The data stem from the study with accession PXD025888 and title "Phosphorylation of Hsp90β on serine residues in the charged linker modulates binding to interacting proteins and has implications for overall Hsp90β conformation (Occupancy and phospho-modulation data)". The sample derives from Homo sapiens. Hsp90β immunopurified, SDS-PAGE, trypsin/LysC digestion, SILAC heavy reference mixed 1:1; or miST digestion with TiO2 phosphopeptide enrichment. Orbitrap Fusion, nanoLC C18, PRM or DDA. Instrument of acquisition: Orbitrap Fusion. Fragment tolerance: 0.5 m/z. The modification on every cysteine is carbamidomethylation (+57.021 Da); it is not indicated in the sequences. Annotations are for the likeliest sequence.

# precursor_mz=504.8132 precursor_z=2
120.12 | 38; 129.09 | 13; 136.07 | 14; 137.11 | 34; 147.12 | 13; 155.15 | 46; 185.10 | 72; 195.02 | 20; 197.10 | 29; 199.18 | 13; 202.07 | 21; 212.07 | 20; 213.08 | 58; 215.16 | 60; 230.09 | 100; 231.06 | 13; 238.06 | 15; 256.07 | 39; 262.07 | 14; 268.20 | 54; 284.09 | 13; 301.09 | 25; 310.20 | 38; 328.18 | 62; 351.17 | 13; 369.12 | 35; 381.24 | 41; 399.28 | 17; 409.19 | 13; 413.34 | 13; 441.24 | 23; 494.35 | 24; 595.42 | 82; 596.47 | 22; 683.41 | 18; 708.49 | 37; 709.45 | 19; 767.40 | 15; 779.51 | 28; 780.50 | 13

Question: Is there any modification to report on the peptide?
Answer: Yes, record a heavy SILAC label on K9.

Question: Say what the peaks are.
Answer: y1 155.15; y2 268.20; y3 381.24; y4 494.35; y5 595.42; y6 708.49; y7 779.51; b2 230.09; b3 301.09; y1-H2O 137.11; b2-H2O 212.07; b2-NH3 213.08; b3-NH3 284.09; a2 202.07; y5 iso1 596.47; y6 iso1 709.45; y7 iso1 780.50

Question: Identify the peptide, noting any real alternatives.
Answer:
  DNALTLLIK(+8), 99%

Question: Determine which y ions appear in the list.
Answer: y1, y2, y3, y4, y5, y6 and y7.

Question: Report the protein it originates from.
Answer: Protein unc-45 homolog A (UNC45A, Q9H3U1), residues 313 to 321.